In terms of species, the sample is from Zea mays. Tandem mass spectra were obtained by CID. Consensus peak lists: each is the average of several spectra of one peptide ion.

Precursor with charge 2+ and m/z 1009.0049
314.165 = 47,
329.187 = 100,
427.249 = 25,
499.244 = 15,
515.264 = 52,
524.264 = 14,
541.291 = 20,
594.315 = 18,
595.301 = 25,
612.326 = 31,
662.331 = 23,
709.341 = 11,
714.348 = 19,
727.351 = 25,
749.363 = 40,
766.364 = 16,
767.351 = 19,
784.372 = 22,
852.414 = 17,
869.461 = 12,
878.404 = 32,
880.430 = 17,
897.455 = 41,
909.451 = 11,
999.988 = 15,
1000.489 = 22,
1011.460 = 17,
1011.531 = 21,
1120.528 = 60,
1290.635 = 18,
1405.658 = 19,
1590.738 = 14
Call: EALINADGIIEESFWPGR, probability 0.99
Modified residues: none
Elemental formula: C91H137N23O29
Theoretical neutral mass: 2015.9953 Da
Matched intensity: 90%
Backbone bonds with an ion: 12 of 17
Annotation:
314.165: b3
329.187: y3
427.249: b4
515.264: y4
524.264: b5-17
541.291: b5
594.315: b6-18
595.301: b6-17
612.326: b6
662.331: y5
709.341: b7-18
727.351: b7
749.363: y6
766.364: b8-18
767.351: b8-17
784.372: b8
852.414: y15(2+)
869.461: a9
878.404: y7
880.430: b9-17
897.455: b9
999.988: parent-18(2+)
1000.489: parent-18(2+) 13C
1120.528: y9
1290.635: y11
1405.658: y12
1590.738: y14